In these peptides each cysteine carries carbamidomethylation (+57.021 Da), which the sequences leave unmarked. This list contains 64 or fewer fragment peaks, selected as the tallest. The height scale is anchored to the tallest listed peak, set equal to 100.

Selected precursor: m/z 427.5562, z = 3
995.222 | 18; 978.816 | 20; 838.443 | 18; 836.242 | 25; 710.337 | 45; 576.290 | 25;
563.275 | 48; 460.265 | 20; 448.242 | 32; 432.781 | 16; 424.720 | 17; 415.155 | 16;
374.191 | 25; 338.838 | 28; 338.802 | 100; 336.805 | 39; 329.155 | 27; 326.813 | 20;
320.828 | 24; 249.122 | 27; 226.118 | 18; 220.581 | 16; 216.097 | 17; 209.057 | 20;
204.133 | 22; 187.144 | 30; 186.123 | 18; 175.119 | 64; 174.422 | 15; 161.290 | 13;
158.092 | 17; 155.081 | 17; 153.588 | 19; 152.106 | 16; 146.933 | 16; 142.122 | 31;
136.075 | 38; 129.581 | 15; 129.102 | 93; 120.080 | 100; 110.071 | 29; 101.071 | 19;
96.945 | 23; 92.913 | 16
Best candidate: LTNNKFDTTAR
Probability: 99%
Modifications: none
Chemical formula: C54H89N17O19
Calculated mass: 1279.6521 Da
Error: -4.1 ppm
Backbone bonds with an ion: 5 of 10
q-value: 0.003
Ions assigned: 120.080 F immonium; 158.092 y1-NH3; 175.119 y1; 187.144 a2; 448.242 y4; 563.275 y5; 710.337 y6; 838.443 y7

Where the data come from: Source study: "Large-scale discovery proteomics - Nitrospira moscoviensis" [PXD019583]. The sample is from Nitrospira moscoviensis. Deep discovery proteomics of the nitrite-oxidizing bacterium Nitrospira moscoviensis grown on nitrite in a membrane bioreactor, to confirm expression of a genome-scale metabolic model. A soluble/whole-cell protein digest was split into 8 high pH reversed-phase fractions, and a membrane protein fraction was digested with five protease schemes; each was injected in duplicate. Sample details: run type: fraction series; strain: M-1; genome: NZ_CP011801.1; material: cells; medium: NOB mineral salts medium with nitrite; setting: membrane bioreactor, steady state; extract: soluble protein fraction, high pH reversed-phase fractionated; fraction: high pH fraction 8. Enzyme: trypsin. The instrument was Q Exactive.